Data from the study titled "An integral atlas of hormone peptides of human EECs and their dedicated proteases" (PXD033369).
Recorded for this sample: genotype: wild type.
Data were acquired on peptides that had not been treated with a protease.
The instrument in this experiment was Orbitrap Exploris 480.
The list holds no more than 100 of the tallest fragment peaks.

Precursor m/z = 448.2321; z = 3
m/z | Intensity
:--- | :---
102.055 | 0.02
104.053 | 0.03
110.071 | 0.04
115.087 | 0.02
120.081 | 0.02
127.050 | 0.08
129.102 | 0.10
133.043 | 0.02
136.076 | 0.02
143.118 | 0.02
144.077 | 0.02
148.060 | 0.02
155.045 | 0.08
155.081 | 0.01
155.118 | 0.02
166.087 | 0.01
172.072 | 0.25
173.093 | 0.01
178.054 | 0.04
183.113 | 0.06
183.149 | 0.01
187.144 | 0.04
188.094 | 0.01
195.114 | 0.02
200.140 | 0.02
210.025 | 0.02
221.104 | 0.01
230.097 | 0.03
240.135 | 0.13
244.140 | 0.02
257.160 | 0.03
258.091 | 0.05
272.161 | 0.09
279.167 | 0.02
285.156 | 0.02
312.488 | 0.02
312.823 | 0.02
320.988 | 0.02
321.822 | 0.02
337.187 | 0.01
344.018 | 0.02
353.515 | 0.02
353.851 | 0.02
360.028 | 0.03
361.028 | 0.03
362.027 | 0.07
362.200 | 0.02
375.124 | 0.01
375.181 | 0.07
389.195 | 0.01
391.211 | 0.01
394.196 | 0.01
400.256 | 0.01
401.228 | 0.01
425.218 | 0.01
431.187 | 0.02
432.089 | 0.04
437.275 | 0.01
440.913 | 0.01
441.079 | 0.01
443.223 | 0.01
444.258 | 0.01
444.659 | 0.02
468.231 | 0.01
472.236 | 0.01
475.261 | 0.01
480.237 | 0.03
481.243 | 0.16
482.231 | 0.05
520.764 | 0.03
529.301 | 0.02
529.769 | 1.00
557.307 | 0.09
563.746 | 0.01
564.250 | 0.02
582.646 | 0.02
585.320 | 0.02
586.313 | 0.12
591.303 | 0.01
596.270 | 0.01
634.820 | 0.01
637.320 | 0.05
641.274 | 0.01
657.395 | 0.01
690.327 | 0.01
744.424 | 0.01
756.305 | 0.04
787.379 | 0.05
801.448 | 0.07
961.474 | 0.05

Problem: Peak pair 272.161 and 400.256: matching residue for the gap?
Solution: Gap: 128.095 | Match: lysine (K) | Residue mass: 128.095

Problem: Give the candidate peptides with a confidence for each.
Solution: GNIPC[Carbamidomethyl]GSKEKPGV [firm, 99%]

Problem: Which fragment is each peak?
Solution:
272.161	y3
400.256	y4
529.301	y5
657.395	y6
744.424	y7
801.448	y8
401.228	y8++
961.474	y9
481.243	y9++
529.769	y10++
353.515	y10+++
586.313	y11++
391.211	y11+++
172.072	b2
285.156	b3
472.236	y9-H2O++
520.764	y10-H2O++
634.820	y12-NH3++
155.045	b2-NH3
144.077	a2
257.160	a3
155.081	PG internal
230.097	PC[Carbamidomethyl]-CO internal
258.091	PC[Carbamidomethyl] internal
102.055	imm(E)
133.043	imm(C(cam))
353.851	y10+++ isotope